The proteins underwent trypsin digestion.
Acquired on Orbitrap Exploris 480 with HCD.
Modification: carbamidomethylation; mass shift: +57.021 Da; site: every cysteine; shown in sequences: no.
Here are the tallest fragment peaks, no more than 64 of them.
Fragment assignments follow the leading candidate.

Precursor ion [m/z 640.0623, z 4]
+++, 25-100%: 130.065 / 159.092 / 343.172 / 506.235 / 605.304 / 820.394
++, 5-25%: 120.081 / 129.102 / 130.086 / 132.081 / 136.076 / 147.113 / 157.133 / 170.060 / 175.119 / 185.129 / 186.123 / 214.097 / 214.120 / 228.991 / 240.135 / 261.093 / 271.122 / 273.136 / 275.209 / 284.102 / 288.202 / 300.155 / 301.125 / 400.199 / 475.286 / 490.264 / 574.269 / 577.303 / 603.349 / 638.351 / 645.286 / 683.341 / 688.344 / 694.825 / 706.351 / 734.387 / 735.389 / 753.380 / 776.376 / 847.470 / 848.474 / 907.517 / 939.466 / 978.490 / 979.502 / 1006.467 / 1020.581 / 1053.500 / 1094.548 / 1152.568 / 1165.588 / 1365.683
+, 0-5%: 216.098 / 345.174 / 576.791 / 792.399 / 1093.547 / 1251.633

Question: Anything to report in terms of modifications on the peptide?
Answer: Modifications to report: none.

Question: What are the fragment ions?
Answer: 129.102 (y1-18), 130.086 (y1-17), 136.076 (imm(Y)), 147.113 (y1), 159.092 (imm(W)), 186.123 (int(NV-28)), 214.120 (int(NV)), 216.098 (int(TN)), 275.209 (y2), 343.172 (b3), 400.199 (int(WNV)), 475.286 (y4), 506.235 (b4), 576.791 (y9^2), 605.304 (b5), 638.351 (y5), 645.286 (b10-17^2), 683.341 (y11^2), 688.344 (b6-18), 694.825 (b11-17^2), 706.351 (b6), 753.380 (y6), 776.376 (y12^2), 792.399 (a7), 820.394 (b7), 939.466 (y7), 1006.467 (b8), 1053.500 (y8), 1152.568 (y9), 1251.633 (y10), 1365.683 (y11)

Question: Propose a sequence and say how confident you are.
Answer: RADYVTNWWNVVNWDYAEKK - 99%

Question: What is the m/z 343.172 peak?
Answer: mz=343.172; ion=b3; description=the first 3 residues (RAD), charge 1+

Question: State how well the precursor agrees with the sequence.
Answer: The theoretical value, m/z 640.0619, yields a relative error of +0.6 ppm.